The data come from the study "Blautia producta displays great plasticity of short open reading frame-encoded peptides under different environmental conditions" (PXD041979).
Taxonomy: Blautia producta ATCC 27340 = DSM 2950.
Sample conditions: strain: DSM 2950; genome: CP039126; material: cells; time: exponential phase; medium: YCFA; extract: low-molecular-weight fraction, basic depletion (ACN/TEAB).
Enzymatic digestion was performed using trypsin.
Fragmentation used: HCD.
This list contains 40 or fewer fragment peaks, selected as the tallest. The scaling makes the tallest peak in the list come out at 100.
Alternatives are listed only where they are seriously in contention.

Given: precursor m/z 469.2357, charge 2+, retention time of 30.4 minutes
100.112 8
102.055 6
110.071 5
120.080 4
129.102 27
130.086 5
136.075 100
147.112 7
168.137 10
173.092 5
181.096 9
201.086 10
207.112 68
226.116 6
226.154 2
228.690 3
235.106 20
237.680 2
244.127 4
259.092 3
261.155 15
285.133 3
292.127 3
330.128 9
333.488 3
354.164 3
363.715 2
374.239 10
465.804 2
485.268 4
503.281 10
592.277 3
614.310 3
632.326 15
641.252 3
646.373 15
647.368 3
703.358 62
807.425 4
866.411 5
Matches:
1. AYAEELNK: near certain
Mods: none
Calculated monoisotopic mass: 936.4553 Da
Precursor error: +1.7 ppm
Share of listed intensity explained: 81%
Precursor neutral mass: 936.457 Da
Peak labels:
100.112 8 unassigned
102.055 6 Imm-E
110.071 5 unassigned
120.080 4 unassigned
129.102 27 y1-18
130.086 5 y1-17
136.075 100 Imm-Y
147.112 7 y1
168.137 10 unassigned
173.092 5 int. AE-28
181.096 9 unassigned
201.086 10 int. AE
207.112 68 a2
226.116 6 unassigned
226.154 2 unassigned
228.690 3 unassigned
235.106 20 b2
237.680 2 unassigned
244.127 4 y2-17
259.092 3 int. EE
261.155 15 y2
285.133 3 unassigned
292.127 3 unassigned
330.128 9 int. AEE
333.488 3 unassigned
354.164 3 unassigned
363.715 2 unassigned
374.239 10 y3
465.804 2 unassigned
485.268 4 y4-18
503.281 10 y4
592.277 3 unassigned
614.310 3 y5-18
632.326 15 y5
641.252 3 unassigned
646.373 15 unassigned
647.368 3 unassigned
703.358 62 y6
807.425 4 unassigned
866.411 5 y7